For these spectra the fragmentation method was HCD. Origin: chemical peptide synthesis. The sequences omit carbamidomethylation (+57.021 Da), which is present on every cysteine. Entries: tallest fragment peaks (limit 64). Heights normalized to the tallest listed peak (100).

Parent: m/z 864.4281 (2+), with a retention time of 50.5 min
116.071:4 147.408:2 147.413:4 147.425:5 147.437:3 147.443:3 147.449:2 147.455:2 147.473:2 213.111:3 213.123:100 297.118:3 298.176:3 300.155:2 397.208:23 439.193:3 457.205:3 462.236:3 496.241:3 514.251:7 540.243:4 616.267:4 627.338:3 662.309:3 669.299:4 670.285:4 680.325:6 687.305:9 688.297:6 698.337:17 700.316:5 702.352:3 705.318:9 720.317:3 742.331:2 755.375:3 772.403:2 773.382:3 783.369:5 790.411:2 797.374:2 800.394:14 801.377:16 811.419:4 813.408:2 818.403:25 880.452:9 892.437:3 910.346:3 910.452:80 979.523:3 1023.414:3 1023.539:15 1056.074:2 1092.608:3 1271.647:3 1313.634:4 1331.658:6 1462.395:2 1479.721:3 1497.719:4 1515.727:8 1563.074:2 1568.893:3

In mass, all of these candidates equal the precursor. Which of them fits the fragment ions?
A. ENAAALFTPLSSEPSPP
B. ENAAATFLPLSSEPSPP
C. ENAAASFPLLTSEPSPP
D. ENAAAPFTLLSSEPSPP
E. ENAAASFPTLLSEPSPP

ENAAATFLPLSSEPSPP, candidate B.

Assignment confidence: secure
Annotated peaks:
y1 116.071
y2 213.123
b3-H2O 297.118
int. PLS 298.176
y3 300.155
y4 397.208
b5-H2O 439.193
b5 457.205
int. PLSSE 514.251
b6-H2O 540.243
b7-H2O 687.305
b7-NH3 688.297
y7 700.316
b7 705.318
a8 790.411
b8-H2O 800.394
b8-NH3 801.377
y8 813.408
b8 818.403
y9-H2O 892.437
y9 910.452
y10 1023.539
y12 1271.647
b13-H2O 1313.634
b13 1331.658
b15-H2O 1497.719
b15 1515.727